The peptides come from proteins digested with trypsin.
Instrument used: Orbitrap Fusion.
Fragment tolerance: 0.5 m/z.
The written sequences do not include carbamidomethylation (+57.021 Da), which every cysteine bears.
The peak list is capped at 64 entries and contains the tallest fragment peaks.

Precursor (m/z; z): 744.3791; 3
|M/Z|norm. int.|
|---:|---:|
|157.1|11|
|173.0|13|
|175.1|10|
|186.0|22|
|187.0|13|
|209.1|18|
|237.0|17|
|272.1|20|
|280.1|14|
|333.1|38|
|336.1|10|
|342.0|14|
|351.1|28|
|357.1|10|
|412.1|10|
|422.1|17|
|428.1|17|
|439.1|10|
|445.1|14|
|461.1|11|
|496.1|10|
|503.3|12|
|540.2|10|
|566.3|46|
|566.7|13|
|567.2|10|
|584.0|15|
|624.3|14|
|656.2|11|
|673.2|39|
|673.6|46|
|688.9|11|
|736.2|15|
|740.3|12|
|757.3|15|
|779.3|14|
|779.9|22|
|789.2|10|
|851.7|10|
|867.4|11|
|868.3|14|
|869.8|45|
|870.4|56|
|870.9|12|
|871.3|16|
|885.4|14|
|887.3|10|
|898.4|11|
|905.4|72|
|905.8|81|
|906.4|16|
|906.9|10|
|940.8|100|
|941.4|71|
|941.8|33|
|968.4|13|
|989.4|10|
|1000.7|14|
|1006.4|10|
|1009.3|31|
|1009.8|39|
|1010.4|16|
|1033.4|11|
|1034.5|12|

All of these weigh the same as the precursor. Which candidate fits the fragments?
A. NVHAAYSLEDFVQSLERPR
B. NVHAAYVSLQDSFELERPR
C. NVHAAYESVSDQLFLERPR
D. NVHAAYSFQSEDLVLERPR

Answer: A
Matched b and y ion counts: 16 for A, 12 for B, 11 for C and 11 for D.

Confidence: very high
Ion assignments: y1 175.1, y2 272.1, y3 428.1, y6 757.3, y7 885.4, y9^2 566.3, y14^2 870.4, y15^2 905.8, y16^2 940.8, y17^2 1009.8, b3 351.1, b4 422.1, b6 656.2, y1-H2O 157.1, y4-NH3 540.2, y6-NH3 740.3, y7-H2O 867.4, y7-NH3 868.3, b3-H2O 333.1, a2 186.0, b11^2 or y10^2 624.3, b12^2 or y17^3 673.6